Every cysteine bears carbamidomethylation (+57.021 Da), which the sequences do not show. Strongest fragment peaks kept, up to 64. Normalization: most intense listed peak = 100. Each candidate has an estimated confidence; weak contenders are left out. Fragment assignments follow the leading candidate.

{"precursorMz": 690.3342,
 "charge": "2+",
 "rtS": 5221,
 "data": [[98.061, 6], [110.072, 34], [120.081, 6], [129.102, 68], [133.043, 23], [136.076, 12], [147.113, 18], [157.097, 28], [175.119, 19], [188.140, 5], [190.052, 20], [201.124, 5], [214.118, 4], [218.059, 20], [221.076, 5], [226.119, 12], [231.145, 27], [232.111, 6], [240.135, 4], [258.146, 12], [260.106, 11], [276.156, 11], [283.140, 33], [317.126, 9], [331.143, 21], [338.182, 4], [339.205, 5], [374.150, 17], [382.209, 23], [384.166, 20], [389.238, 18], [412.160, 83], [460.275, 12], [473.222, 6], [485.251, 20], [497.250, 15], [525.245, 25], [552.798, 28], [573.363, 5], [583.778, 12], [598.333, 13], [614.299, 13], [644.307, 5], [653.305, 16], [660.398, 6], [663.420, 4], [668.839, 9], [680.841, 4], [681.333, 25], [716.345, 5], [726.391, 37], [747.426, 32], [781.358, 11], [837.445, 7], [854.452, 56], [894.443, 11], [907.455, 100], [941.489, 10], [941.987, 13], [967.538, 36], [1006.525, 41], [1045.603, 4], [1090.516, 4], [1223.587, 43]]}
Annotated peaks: a(1) = 129.10; Imm-C(cam) = 133.04; y(1) = 147.11; b(1) = 157.10; b(2) = 214.12; y(2)-H2O = 258.15; y(2) = 276.16; int. GCV = 317.13; b(3) = 374.15; y(3) = 389.24; y(4) = 460.28; b(4) = 473.22; y(5) = 573.36; y(10)^2 = 583.78; y(6) = 660.40; p-H2O^2 = 681.33; y(7) = 747.43; y(8) = 907.46; y(9) = 1006.53; y(11) = 1223.59
Candidate: (carb)-LGCVCSSLALEK
Confidence: 0.99
Other possibilities: none
PTMs: carbamylation on the N-terminus
Formula: C56H98N16O20S2
Calculated mass: 1378.6585 Da
Bonds covered: 11 of 11
Measured neutral mass: 1378.654 Da
Order taken from the database: none

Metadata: The material is from Homo sapiens. The sample: strain: U2OS; treatment: hydroxyurea; time: 2 h; extract: His10-SUMO-2 conjugate purification (denaturing). Digestion of the proteins employed trypsin. Fragmentation technique: HCD.